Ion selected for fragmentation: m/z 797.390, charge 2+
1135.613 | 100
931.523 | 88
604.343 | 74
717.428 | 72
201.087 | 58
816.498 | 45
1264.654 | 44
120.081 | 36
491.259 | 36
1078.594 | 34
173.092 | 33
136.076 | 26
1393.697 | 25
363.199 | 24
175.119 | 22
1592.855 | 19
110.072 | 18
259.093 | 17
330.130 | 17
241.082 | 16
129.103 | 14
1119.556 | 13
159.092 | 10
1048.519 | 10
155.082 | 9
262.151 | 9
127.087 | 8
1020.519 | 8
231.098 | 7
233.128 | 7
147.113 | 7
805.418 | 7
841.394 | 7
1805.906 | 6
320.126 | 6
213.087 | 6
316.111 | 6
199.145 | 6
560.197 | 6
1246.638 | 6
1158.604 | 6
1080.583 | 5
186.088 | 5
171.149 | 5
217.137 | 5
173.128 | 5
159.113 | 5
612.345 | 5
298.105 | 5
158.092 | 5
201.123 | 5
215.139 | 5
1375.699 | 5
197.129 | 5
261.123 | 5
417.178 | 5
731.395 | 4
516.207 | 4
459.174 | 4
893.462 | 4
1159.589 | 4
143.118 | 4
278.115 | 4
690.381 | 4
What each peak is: y1 at 175.119, y2 at 262.151, y3 at 363.199, y4 at 491.259, y5 at 604.343, y6 at 717.428, y7 at 816.498, y8 at 931.523, y9 at 1078.594, y10 at 1135.613, y11 at 1264.654, y12 at 1393.697, b2 at 201.087, b3 at 330.130, b4 at 459.174, y1-NH3 at 158.092, y11-H2O at 1246.638, y12-H2O at 1375.699, a2 at 173.092, int. EE-CO at 231.098, int. EE-H2O at 241.082, int. EE at 259.093, int. GFD at 320.126, immonium F at 120.081
Call: AEEEGFDVILQTSR
Assignment confidence: 0.99
Calculated monoisotopic mass: 1592.7682 Da
Share of listed intensity explained: 73%
Source protein: LacI family DNA-binding transcriptional regulator (HWQ14_15365, A0A7H8UG98)
Location: 91-104
Precursor neutral mass: 1592.765 Da
Order taken from the database: A1-E2

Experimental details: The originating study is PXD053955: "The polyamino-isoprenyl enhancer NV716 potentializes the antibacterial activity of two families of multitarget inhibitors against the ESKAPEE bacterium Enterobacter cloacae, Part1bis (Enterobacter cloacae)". Species of origin: Enterobacter cloacae. Conditions of this sample: strain: ATCC 23355; material: cell lysate; extract: streptavidin enrichment of click-labelled proteins. Protein digestion was performed with trypsin. The experiment used Q Exactive Plus as its mass spectrometer. The software merged each recognised isotope cluster into one peak at charge 1.